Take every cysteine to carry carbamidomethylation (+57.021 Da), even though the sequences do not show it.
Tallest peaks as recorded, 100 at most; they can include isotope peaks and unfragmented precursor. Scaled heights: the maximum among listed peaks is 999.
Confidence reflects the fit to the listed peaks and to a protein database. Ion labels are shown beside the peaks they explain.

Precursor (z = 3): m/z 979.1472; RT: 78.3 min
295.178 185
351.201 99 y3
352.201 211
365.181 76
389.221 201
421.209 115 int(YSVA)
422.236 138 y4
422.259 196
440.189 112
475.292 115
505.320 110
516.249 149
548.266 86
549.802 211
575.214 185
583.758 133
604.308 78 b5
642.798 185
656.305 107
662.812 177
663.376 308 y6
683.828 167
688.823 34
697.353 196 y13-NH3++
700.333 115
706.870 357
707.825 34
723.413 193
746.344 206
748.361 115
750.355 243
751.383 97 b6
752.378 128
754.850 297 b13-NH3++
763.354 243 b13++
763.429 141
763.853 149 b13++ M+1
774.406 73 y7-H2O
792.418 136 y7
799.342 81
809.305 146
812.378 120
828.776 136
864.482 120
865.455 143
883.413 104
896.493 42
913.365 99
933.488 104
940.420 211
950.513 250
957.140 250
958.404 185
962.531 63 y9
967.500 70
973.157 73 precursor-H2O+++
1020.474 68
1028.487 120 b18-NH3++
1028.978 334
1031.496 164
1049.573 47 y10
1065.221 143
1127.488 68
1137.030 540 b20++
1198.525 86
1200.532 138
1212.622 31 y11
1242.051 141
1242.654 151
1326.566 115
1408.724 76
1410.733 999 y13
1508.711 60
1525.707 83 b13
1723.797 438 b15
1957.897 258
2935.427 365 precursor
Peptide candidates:
- SKTTWFMEDAQSLPTYSVAEIQAGFK (0.90)
Mods: none; Calculated monoisotopic mass: 2934.4110 Da; Precursor error: +3.0 ppm; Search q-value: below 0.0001; Taxon: Flavobacterium johnsoniae; Observed mass: 2934.420 Da; Order not fixed by the main ion series: S1-W5, M7-L13, P14-T15, V18-A19, I21-Q22, G24-K26

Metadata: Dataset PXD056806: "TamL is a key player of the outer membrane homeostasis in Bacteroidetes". The sample is from Flavobacterium johnsoniae. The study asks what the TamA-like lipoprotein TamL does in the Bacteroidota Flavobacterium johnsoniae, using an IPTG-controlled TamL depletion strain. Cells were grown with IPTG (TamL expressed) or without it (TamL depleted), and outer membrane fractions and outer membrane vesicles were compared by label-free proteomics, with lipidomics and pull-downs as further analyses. Sample conditions: medium: CYE medium. Enzymatic digestion was performed using trypsin. Which instrument? timsTOF Pro.